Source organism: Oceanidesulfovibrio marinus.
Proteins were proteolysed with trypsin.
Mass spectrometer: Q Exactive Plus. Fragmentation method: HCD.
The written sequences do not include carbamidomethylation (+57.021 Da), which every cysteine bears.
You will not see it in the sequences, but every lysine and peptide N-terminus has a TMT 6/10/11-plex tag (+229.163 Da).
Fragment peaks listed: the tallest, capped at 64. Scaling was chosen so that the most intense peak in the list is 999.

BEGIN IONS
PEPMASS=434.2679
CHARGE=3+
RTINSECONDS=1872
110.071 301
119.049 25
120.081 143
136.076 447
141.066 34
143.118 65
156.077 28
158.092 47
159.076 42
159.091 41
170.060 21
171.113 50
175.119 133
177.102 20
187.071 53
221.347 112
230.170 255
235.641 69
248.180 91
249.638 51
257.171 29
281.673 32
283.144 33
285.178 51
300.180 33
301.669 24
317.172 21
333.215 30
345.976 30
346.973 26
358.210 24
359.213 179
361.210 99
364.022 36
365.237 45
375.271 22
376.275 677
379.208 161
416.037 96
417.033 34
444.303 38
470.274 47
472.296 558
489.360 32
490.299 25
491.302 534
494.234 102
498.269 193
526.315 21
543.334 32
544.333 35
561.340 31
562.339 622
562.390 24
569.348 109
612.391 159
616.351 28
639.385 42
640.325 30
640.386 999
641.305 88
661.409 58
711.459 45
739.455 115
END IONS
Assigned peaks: 376.275 [y1], 491.302 [y2], 562.339 [y3], 281.673 [y3²⁺], 661.409 [y4], 359.213 [b1], 472.296 [b2], 569.348 [b3], 640.386 [b4], 739.455 [b5], 544.333 [y3-H2O], 358.210 [y5-NH3²⁺], 444.303 [a2], 612.391 [a4], 711.459 [a5], 143.118 [int. AV-CO], 159.076 [int. AD-CO], 171.113 [int. AV], 187.071 [int. AD], 230.170 [intact tag]
Match: ELPAVADK
Certainty: 99%
Elemental formula: C53[13C]8H103N11[15N]2O17 | Calculated monoisotopic mass: 1299.7804 Da | Precursor mass error: +1.1 ppm | Intensity explained: 61% | Bond coverage: 7 of 7 | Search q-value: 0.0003 | Observed mass: 1299.782 Da | Order not shown by the fragments: none